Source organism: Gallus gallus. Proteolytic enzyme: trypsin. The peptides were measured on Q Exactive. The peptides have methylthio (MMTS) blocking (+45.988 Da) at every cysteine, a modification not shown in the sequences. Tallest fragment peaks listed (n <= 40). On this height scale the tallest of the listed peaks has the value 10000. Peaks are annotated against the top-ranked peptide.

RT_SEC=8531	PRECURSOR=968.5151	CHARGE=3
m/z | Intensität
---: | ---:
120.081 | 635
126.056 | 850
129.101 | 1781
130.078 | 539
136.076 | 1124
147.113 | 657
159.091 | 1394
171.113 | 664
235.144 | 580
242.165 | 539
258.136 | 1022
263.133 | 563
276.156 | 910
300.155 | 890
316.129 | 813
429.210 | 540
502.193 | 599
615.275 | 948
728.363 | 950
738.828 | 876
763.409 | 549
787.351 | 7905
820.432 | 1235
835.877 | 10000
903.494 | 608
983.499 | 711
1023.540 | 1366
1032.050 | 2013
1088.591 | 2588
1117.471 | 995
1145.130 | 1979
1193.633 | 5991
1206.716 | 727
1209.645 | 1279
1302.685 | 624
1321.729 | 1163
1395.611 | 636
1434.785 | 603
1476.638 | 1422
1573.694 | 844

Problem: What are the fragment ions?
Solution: 763.409 (y7), 820.432 (y8 +G), 983.499 (y9 +Y), 1193.633 (y11 +PL), 1321.729 (y12 +K), 903.494 (y17^2), 1032.050 (y19^2 +QE), 1088.591 (y20^2 +I), 1145.130 (y21^2 +L), 1209.645 (y22^2 +E), 1302.685 (y23^2 +W), 171.113 (b2 +IG), 300.155 (b3 +E), 615.275 (b5 +WE), 728.363 (b6 +L), 1023.540 (y19-NH3^2), 316.129 (EW internal), 429.210 (WEL internal), 502.193 (GEWE internal), 136.076 (immonium Y), 159.091 (immonium W)

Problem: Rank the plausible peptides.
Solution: IGEWELIQESGVQLKPLYGPGYTGIR (confidence 0.99)